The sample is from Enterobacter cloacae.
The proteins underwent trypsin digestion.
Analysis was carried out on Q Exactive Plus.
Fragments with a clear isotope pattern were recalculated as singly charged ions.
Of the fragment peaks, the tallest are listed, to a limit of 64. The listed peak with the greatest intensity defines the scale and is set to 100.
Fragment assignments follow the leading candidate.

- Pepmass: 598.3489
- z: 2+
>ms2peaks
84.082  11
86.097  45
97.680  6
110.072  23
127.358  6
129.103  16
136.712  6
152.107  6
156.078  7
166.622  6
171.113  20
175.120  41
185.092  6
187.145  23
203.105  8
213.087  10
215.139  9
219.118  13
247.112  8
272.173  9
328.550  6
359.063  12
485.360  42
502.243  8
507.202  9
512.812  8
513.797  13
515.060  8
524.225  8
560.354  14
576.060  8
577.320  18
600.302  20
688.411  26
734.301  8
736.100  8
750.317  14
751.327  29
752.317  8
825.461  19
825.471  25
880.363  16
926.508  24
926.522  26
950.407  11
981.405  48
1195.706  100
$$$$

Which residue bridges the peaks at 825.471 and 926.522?
Between the peaks lies a gap of 101.051, matching threonine (T), for which the residue mass is 101.048.

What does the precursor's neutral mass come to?
1194.683 Da, obtained as 2 × (m/z − 1.00728).

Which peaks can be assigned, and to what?
175.12 -> y1 +R; 560.35 -> y5; 688.41 -> y6 +Q; 825.47 -> y7 +H; 926.52 -> y8 +T; 171.11 -> b2 +GL; 84.08 -> immonium K-NH3; 86.10 -> immonium L/I; 110.07 -> immonium H

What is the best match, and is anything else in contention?
GLVTHQLSGKR [99%]

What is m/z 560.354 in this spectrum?
m/z 560.354 corresponds to y5, i.e. the last 5 residues (LSGKR), charge 1+.